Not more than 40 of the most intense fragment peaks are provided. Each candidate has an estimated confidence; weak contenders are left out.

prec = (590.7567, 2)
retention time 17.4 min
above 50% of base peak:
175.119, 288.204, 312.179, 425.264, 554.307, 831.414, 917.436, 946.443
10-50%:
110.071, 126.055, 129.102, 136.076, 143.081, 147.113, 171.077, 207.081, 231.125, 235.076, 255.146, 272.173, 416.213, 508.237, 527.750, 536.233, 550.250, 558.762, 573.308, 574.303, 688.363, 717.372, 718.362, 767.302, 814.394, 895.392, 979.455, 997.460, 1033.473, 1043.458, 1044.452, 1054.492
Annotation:
175.119 → y1
554.307 → y4
831.414 → y6
312.179 → y2
425.264 → y3
946.443 → y7
717.372 → y5
1033.473 → y8
136.076 → Imm-Y
110.071 → Imm-H
235.076 → b2
508.237 → y8-18^2
558.762 → precursor-64^2
207.081 → a2
416.213 → y6^2
814.394 → y6-17
171.077 → b2-64
Best hit: M(ox)SDNYELHR - 99%
PTMs: oxidation on M1
Chemical formula: C48H73N15O18S
Monoisotopic mass: 1179.4979 Da
Share of listed intensity explained: 58%
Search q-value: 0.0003
Stretches of unproven order: none

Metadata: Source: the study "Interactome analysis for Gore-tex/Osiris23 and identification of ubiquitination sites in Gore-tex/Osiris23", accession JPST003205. The sample was obtained from Drosophila melanogaster. Recorded for this sample: strain: Schneider 2 (S2) cells; material: cultured cells; medium: Sf-900II serum-free medium. The proteins were cleaved with trypsin.